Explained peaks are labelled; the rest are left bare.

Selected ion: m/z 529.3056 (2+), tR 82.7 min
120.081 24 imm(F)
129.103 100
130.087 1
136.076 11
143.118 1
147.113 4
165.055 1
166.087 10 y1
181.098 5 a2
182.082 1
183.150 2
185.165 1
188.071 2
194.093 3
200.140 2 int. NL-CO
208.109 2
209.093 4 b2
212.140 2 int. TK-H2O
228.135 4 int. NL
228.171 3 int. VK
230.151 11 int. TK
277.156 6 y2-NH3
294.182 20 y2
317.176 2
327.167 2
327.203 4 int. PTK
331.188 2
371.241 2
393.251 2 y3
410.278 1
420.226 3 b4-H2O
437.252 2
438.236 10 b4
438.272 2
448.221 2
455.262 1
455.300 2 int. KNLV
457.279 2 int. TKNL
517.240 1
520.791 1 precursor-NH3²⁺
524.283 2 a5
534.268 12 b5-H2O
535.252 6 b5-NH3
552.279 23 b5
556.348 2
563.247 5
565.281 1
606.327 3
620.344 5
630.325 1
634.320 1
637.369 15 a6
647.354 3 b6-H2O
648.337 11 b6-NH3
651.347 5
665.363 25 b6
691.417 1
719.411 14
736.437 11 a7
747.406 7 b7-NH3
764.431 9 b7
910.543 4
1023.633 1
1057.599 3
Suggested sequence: (pyro)-QPTKNLVKF
ID confidence: 0.99
Modifications: cyclisation to pyroglutamate on the N-terminus | Chemical formula: C50H80N12O13 | Precursor mass error: -0.1 ppm | Matched intensity: 55% | Bond coverage: 6 of 8 | Species: Homo sapiens | Neutral mass: 1056.597 Da | Residues the ladder does not order: Q1-P2, T3-K4

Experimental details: Biological source: Homo sapiens. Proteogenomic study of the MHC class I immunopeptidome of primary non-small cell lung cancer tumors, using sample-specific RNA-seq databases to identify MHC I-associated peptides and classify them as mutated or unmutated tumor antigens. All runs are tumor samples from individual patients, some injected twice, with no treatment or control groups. Sample details: material: lung tumor tissue; clinical group: non-small cell lung carcinoma; extract: MHC class I immunoprecipitation (W6/32), eluted peptides. No enzymatic digestion preceded the measurement of these peptides. The mass spectrometer used for acquisition was orbitrap.